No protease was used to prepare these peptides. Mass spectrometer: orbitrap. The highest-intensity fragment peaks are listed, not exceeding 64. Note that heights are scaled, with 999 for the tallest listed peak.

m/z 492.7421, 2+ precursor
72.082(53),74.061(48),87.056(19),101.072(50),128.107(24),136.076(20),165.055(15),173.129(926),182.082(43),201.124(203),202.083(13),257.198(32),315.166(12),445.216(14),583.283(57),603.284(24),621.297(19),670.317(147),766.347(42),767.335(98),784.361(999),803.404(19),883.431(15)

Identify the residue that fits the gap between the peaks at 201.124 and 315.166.
The observed gap, 114.042, agrees with the residue mass of asparagine (N), 114.043.

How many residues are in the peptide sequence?
Residue count: 9.

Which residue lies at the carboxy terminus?
Y, that is, tyrosine.

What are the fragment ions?
72.082 (imm. V); 74.061 (a1); 87.056 (imm. N); 136.076 (imm. Y); 173.129 (a2); 182.082 (y1); 201.124 (b2); 202.083 (NS internal); 315.166 (b3); 445.216 (NSSR internal); 583.283 (y5); 670.317 (y6); 766.347 (y7-H2O); 767.335 (y7-NH3); 784.361 (y7); 803.404 (b8); 883.431 (y8)

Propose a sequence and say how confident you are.
TVNSSRSAY
Probability: 99%

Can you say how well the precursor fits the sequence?
Expected m/z 492.7409; deviation +2.5 ppm.

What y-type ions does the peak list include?
y1, y5, y6, y7 and y8.

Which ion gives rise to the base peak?
Ion: y7. m/z: 784.361. Corresponds to the last 7 residues (NSSRSAY), charge 1+.